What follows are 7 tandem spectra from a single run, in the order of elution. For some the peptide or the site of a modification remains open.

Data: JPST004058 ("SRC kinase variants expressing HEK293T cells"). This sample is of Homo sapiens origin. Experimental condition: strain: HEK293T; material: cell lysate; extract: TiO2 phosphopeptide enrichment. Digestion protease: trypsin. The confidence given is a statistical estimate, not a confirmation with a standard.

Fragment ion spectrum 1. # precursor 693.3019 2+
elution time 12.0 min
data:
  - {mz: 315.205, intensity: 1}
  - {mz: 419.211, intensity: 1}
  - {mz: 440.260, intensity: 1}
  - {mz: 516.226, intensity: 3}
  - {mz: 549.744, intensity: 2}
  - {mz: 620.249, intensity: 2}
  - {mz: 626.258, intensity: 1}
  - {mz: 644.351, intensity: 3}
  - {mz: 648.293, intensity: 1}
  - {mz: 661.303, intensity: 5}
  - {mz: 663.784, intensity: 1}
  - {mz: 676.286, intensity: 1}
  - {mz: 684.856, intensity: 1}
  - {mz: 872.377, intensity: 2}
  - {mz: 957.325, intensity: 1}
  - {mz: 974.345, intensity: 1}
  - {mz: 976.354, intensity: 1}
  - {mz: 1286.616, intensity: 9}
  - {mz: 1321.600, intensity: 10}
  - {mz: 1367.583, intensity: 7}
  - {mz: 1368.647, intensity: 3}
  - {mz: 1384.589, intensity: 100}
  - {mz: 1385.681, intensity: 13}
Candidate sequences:
  RPM[Oxidation]DGTY[Phospho]GPPAK, probability 0.80
  RPM[Oxidation]DGT[Phospho]YGPPAK, probability 0.05
Neutral mass: 1384.589 Da
Peak assignments (first sequence):
- y3, 315.205
- b4, 516.226
- b11^2+, 620.249
- precursor-CH4SO^2+, 661.303
- b8-NH3, 957.325
- b8, 974.345

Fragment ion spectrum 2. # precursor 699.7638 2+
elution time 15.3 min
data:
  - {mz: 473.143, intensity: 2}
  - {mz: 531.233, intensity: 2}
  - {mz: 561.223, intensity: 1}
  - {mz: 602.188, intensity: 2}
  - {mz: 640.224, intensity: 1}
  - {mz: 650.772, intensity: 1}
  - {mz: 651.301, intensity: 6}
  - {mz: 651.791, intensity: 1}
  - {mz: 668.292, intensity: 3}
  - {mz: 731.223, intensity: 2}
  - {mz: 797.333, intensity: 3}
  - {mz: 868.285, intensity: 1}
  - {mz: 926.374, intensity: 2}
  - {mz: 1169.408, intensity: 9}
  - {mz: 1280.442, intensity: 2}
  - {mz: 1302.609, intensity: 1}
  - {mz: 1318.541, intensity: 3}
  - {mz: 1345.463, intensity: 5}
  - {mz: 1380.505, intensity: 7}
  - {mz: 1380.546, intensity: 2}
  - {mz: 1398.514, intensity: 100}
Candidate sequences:
  TQY[Phospho]EEHIY[Phospho]R, probability 0.99
Elemental formula: C55H81N15O24P2
Mass error: +5.5 ppm
Intensity explained: 83%
Bonds covered: 5 of 8
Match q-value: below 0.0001
Neutral mass: 1397.513 Da
Residues the ladder does not order: T1-Q2, I7-R9
Peak assignments:
- b3, 473.143
- y3, 531.233
- b4, 602.188
- y8-H2O^2+, 640.224
- precursor-H3PO4^2+, 650.772
- y4, 668.292
- b5, 731.223
- y5, 797.333
- b6, 868.285
- y6, 926.374
- y7, 1169.408
- y8-NH3, 1280.442
- precursor, 1398.514

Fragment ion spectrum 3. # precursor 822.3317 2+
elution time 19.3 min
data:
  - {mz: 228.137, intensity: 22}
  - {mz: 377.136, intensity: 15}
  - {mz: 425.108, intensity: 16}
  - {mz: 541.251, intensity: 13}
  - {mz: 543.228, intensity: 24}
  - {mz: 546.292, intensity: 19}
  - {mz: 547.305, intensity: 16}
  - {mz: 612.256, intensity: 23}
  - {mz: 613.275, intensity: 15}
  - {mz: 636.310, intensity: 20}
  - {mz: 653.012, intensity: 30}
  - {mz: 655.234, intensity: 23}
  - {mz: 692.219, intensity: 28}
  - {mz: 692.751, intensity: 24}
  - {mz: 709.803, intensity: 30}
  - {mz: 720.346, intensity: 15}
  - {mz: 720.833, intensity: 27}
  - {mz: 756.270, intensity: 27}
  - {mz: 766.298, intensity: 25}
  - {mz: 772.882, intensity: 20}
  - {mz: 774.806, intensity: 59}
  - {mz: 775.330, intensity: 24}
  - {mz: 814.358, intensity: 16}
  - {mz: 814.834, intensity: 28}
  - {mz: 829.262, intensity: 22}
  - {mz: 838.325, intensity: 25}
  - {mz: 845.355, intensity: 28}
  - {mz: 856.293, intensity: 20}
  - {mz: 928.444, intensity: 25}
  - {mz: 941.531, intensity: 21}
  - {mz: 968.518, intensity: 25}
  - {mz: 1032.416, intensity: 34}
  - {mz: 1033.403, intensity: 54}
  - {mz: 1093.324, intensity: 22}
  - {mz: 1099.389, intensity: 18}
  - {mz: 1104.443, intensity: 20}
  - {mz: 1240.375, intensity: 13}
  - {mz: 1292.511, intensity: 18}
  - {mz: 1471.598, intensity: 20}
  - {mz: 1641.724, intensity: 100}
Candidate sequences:
  [Gln->pyro-Glu]-QDSINAY[Phospho]NEPNSTK, probability 0.55
Neutral mass: 1642.649 Da
Peak assignments:
- y9-H2O^2+, 543.228
- y5, 546.292
- b6, 612.256
- y8, 1032.416

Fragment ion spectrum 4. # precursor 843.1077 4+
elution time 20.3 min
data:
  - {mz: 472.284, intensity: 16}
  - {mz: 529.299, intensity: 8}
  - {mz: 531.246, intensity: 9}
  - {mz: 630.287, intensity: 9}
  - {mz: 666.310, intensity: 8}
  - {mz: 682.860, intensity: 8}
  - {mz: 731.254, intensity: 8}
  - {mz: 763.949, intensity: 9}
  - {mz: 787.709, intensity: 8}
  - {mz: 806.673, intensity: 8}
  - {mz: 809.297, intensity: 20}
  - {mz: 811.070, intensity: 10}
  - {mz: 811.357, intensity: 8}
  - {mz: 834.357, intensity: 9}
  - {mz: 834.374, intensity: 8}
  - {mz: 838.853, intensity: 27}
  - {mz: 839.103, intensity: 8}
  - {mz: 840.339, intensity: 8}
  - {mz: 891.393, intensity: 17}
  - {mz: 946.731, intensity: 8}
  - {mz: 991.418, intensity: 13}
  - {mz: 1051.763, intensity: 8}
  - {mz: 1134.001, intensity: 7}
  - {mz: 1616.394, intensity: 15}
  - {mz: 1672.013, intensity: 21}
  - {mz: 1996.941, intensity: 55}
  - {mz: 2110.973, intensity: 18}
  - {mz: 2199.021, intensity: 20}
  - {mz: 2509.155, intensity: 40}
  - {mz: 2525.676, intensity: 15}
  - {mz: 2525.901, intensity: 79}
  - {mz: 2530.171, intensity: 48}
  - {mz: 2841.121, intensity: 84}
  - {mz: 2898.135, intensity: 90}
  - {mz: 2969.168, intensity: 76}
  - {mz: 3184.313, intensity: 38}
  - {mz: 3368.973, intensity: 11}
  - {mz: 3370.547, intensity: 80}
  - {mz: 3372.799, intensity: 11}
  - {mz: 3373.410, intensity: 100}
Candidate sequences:
  VSTLAGPSSDDENEEES[Phospho]KPEKEDEPQEDAK, probability 0.25
  VSTLAGPS[Phospho]SDDENEEESKPEKEDEPQEDAK, probability 0.20
  VSTLAGPSS[Phospho]DDENEEESKPEKEDEPQEDAK, probability 0.15
Neutral mass: 3368.402 Da
Peak assignments (first sequence):
- b5, 472.284
- b6, 529.299
- precursor-NH3^4+, 838.853
- precursor-NH3^4+ 13C, 839.103
- y24, 2841.121
- y25, 2898.135
- y26, 2969.168

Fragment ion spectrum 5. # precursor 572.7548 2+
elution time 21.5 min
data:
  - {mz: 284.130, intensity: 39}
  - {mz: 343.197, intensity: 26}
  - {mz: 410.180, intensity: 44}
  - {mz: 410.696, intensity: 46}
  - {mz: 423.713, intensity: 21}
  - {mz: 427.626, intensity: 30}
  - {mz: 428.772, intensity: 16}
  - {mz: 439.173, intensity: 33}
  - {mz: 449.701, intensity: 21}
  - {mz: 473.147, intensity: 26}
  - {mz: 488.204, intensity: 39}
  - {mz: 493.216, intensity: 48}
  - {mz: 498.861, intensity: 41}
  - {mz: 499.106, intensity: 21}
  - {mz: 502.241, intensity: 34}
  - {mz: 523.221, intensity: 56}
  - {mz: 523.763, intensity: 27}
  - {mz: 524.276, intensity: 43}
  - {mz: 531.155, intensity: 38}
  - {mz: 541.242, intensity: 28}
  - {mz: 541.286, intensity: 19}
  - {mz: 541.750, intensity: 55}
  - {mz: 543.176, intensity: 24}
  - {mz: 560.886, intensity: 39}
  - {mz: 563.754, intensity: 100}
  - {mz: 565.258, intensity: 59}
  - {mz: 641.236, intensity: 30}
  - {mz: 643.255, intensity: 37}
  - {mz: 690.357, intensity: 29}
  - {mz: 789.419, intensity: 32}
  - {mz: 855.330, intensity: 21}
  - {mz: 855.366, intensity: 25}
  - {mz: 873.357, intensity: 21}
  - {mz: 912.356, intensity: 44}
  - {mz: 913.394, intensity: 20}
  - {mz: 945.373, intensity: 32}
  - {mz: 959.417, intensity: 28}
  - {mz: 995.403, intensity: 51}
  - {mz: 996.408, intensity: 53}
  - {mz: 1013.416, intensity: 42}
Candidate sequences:
  RPEGTY[Phospho]AGTL, probability 0.90
Elemental formula: C46H74N13O19P
Mass error: -1.0 ppm
Intensity explained: 27%
Bonds covered: 3 of 9
Neutral mass: 1143.495 Da
Residues the ladder does not order: R1-A7
Peak assignments:
- y4-H2O, 343.197
- int. GTY[Phospho]A, 473.147
- precursor-H3PO4^2+, 523.763
- precursor-H2O^2+, 563.754
- b7, 855.330
- b8, 912.356
- b9-H2O, 995.403
- b9-H2O 13C, 996.408
- b9, 1013.416

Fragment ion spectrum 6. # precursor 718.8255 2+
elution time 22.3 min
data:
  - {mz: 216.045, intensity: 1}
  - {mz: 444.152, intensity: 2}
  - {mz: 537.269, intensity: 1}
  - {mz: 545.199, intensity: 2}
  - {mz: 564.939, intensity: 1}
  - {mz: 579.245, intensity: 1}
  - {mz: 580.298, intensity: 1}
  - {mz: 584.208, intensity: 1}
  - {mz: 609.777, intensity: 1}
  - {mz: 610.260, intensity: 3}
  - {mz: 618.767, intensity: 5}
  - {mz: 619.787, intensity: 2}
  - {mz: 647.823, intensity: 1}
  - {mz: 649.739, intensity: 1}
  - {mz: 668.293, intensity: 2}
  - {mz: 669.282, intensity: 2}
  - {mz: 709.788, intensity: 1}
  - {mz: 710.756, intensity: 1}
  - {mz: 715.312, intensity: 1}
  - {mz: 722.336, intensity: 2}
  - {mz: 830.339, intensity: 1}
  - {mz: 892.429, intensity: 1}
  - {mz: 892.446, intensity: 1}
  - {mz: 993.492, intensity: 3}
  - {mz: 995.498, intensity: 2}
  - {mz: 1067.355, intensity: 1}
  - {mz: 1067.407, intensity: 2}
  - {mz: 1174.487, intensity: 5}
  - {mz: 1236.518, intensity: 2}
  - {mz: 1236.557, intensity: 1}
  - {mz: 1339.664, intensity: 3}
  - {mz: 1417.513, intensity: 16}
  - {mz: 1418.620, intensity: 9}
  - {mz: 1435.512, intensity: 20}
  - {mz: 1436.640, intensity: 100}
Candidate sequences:
  TVY[Phospho]TGIDHHWK, probability 0.90
Elemental formula: C63H90N17O20P
Mass error: +5.5 ppm
Intensity explained: 62%
Bonds covered: 6 of 10
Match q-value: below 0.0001
Neutral mass: 1435.636 Da
Residues the ladder does not order: G5-I6, H8-K11
Peak assignments:
- b3, 444.152
- b4, 545.199
- b5-H2O, 584.208
- y9-NH3^2+, 610.260
- y9^2+, 618.767
- y10^2+, 668.293
- b6, 715.312
- y5, 722.336
- b7, 830.339
- y7, 892.446
- y8, 993.492
- y9, 1236.518
- precursor, 1436.640

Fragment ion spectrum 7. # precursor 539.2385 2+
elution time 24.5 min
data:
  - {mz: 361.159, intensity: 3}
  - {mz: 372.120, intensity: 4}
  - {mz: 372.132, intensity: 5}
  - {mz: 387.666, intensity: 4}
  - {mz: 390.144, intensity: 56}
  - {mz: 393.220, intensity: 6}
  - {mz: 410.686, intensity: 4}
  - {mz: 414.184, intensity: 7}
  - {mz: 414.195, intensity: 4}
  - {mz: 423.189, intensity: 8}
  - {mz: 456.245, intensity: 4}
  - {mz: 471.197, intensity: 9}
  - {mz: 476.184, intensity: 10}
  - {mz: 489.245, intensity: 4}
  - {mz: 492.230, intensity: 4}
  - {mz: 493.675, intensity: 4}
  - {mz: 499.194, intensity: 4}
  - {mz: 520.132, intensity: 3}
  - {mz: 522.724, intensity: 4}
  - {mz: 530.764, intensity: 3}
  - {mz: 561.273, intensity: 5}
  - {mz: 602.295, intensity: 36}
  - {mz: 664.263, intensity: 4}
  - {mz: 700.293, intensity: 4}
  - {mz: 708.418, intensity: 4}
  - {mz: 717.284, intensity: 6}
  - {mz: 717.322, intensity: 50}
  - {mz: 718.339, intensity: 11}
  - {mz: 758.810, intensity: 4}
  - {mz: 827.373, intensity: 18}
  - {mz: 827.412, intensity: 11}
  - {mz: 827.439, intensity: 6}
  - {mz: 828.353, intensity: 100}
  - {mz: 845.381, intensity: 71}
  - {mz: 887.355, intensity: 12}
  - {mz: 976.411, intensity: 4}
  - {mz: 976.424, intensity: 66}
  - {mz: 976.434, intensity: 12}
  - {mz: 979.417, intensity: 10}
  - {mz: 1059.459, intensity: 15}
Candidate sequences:
  TMQDIVY[Phospho]K, probability 0.99
Elemental formula: C44H73N10O17PS
Mass error: +1.0 ppm
Intensity explained: 74%
Bonds covered: 5 of 7
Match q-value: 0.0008
Neutral mass: 1076.462 Da
Residues the ladder does not order: I5-V6, Y7-K8
Peak assignments:
- b3, 361.159
- y2-H2O, 372.132
- y2, 390.144
- y6^2+, 423.189
- int. QDIV, 456.245
- y3-H2O, 471.197
- b4, 476.184
- y4, 602.295
- y5-NH3, 700.293
- y5, 717.322
- y6-H2O, 827.373
- y6-NH3, 828.353
- y6, 845.381
- y7, 976.424